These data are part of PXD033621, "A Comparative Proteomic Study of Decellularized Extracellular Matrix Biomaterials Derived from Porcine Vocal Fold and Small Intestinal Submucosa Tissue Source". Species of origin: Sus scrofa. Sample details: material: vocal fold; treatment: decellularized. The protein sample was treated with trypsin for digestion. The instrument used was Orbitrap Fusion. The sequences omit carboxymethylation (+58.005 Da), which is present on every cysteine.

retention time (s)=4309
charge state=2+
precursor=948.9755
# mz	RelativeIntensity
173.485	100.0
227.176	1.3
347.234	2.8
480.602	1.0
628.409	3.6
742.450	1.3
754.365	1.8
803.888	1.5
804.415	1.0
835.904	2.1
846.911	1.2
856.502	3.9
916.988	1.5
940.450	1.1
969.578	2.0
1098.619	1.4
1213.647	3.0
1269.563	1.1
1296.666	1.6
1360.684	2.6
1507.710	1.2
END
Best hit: ILYM[Oxidation]M[Oxidation]DEINNPALTVK - 99%
PTMs: oxidation on M4 and oxidation on M5; Monoisotopic mass: 1895.9373 Da; Precursor error: -0.4 ppm; Matched intensity: 22%; Bond coverage: 10 of 15; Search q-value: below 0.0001; Observed mass: 1895.936 Da; Order not shown by the fragments: P11-L13, T14-K16
Annotation: 347.234 y3; 628.409 y6; 742.450 y7; 856.502 y8; 969.578 y9; 1098.619 y10; 1213.647 y11; 1360.684 y12; 1507.710 y13; 754.365 y13++; 835.904 y14++; 227.176 b2; 1269.563 b10; 916.988 p-CH4SO++; 940.450 p-NH3++